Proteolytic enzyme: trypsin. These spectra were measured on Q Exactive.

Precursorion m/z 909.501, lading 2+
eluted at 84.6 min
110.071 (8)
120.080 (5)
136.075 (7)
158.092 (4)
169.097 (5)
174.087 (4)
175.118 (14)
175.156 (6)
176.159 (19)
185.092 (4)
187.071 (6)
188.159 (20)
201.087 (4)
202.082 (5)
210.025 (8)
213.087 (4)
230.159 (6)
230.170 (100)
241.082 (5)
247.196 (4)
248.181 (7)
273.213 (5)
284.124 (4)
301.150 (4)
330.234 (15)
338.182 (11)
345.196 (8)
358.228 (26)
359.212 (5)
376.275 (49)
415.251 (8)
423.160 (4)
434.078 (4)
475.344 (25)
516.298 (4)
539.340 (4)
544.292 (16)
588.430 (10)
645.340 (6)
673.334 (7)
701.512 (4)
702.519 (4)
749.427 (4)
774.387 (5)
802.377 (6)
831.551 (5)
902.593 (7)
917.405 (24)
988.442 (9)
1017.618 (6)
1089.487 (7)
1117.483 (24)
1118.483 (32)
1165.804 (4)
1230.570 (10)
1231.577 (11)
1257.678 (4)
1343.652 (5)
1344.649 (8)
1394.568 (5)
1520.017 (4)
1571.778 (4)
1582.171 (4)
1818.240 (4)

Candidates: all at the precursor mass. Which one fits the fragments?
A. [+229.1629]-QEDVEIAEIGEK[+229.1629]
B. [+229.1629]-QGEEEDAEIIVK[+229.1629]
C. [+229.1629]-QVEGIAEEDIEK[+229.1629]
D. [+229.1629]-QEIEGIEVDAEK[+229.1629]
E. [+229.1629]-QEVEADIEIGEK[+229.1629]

Answer B: [+229.1629]-QGEEEDAEIIVK[+229.1629]. Matched ions (b and y): 2 for A, 14 for B, 2 for C, 2 for D and 2 for E.

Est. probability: 99%
Matched peaks:
whole tag 230.170
a1 330.234
b1 358.228
y1 376.275
b2 415.251
y2 475.344
a3 516.298
b3 544.292
y3 588.430
a4 645.340
b4 673.334
y4 701.512
a5 774.387
b5 802.377
b6 917.405
b7 988.442
a8 1089.487
b8 1117.483
b8+i 1118.483
b9 1230.570
b9+i 1231.577
y9-NH3 1257.678
b10 1343.652